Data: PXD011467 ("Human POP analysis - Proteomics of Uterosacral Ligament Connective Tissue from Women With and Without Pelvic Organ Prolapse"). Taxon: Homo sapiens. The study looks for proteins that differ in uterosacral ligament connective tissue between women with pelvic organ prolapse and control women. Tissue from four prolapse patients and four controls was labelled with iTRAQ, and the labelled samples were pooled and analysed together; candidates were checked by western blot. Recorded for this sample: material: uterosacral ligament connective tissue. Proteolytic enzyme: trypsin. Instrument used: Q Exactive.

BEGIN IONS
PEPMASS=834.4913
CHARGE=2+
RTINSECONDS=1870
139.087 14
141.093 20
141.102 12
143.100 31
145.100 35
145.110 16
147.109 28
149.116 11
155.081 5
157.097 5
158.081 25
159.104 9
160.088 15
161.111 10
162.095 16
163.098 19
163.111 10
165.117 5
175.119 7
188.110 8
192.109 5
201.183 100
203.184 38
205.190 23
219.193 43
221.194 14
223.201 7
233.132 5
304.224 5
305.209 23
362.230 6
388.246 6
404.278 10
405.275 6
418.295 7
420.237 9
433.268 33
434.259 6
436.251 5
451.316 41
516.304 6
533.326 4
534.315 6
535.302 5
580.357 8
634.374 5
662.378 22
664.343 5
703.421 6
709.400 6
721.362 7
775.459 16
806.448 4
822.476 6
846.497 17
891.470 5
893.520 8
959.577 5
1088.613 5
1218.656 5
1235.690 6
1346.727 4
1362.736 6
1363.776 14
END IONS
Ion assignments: {"intact tag": 305.209, "a1": 405.275, "b1": 433.268, "y1": 451.316, "b2-H2O": 516.304, "b2": 534.315, "y2": 580.357, "a3": 634.374, "b3": 662.378, "y3": 709.400, "b4": 775.459, "y4": 822.476, "b5": 846.497, "y5": 893.520, "b6": 959.577, "b7": 1088.613, "y8": 1235.690}
Candidate: (+304.21)-QTQLALEEK(+304.21), very strong, 99%
PTMs: an iTRAQ 8-plex tag on the N-terminus and an iTRAQ 8-plex tag on K9; Formula: C59[13C]14H126N18[15N]2O23; Mass error: -2.1 ppm; Intensity explained: 25%; Backbone bonds with an ion: 8 of 8; Source protein: Plasmalemma vesicle-associated protein (PLVAP, Q9BX97)